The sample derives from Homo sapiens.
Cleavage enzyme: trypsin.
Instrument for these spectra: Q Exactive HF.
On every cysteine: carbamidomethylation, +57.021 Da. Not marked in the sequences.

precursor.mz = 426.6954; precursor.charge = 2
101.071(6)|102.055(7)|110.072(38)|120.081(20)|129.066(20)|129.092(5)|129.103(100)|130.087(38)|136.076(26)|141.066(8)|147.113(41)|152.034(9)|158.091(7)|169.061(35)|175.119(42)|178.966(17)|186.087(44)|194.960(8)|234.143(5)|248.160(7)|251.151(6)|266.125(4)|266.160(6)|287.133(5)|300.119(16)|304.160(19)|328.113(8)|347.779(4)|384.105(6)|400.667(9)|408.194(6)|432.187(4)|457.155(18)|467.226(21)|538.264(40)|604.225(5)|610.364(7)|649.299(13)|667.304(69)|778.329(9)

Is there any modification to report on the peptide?
The answer is no.

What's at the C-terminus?
The residue is arginine (R).

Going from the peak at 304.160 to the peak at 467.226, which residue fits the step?
The gap equals 163.066 and corresponds to tyrosine (Y), which has a residue mass of 163.063.

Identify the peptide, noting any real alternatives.
GQEAYER
Match probability: 99%

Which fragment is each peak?
101.071 = Q immonium; 102.055 = E immonium; 136.076 = Y immonium; 158.091 = a2; 169.061 = b2-NH3; 175.119 = y1; 186.087 = b2; 287.133 = a3; 304.160 = y2; 467.226 = y3; 538.264 = y4; 649.299 = y5-H2O; 667.304 = y5; 778.329 = y6-NH3

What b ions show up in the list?
b2.

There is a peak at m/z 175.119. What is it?
The peak at m/z 175.119 is y1: the last residue (R), charge 1+.